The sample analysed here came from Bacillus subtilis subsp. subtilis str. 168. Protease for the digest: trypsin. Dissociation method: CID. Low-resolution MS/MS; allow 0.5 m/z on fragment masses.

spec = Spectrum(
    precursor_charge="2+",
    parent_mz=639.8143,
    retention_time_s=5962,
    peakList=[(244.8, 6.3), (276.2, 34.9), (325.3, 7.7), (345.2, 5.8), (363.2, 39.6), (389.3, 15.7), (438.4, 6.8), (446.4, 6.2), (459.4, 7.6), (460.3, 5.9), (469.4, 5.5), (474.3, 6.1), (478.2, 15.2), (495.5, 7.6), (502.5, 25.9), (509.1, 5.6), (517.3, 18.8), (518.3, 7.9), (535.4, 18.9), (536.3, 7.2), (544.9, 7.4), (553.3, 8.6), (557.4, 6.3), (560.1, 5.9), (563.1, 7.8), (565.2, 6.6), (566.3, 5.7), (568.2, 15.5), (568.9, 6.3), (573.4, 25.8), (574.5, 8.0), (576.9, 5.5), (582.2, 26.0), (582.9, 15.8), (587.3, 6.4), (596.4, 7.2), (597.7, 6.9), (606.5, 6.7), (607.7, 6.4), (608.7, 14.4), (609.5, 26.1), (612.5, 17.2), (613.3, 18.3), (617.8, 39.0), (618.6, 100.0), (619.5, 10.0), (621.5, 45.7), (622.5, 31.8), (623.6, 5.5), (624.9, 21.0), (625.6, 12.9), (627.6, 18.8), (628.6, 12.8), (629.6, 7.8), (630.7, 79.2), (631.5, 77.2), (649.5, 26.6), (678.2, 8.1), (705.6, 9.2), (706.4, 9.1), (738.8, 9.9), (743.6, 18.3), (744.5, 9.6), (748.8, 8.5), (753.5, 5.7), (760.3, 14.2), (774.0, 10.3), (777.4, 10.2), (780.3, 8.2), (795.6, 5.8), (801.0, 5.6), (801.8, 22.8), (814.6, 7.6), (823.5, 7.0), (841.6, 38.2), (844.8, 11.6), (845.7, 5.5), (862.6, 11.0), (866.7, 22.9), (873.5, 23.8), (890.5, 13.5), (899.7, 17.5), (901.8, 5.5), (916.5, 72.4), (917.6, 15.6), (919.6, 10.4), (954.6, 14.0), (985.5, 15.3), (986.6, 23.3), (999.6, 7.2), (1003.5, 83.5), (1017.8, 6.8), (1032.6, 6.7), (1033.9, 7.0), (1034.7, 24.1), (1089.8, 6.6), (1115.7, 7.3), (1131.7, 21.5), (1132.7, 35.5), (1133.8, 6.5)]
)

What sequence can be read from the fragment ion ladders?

The precursor at m/z 639.8143 with charge 2+ has a neutral mass of 1277.614 Da.

For the y series, read from the C-terminus and start from water plus a proton (19.018):
y2 276.2: +257.2 = a gap that may be A + W, or C(+57.02) + P, or E + K/Q, or R + T (this step gives no order)
y3 389.3: +113.1 = L/I
y4 502.5: +113.2 = L/I
y5 649.5: +147.0 = F
y7 862.6: +213.1 = a gap that may be G + R, or N + V (this step gives no order)
y8 919.6: +57.0 = G
y9 1034.7: +115.1 = D
MH+ exceeds the last y ion by 243.9, corresponding to a gap that may be D + E, or F + P, or L/I + M, or M(+15.99) + P (this step gives no order)

Reading from the N-terminal end, the b series starts at a proton (1.007):
b? 777.4: +776.4 = an unread stretch
b? 890.5: +113.1 = L/I
b? 1003.5: +113.0 = L/I
b? 1131.7: +128.2 = K/Q
Delta (MH+ - H2O - last b): 128.9 = E

Partial sequence: [gap 243.9]DG[gap 213.1]FLL(K/Q)E. L = Leu or Ile.

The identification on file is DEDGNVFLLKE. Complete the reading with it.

243.9 = DE (calculated 244.070)
213.1 = NV (calculated 213.111)
Total: 1277.614 Da calculated, 1277.614 Da from the precursor.

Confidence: 99%
Labelled peaks:
276.2 y2
389.3 y3
502.5 y4
613.3 b6-NH3
630.7 precursor-H2O²⁺
649.5 y5
760.3 b7-NH3
777.4 b7
862.6 y7
873.5 b8-NH3
890.5 b8
919.6 y8
985.5 b9-H2O
986.6 b9-NH3
1003.5 b9
1034.7 y9
1131.7 b10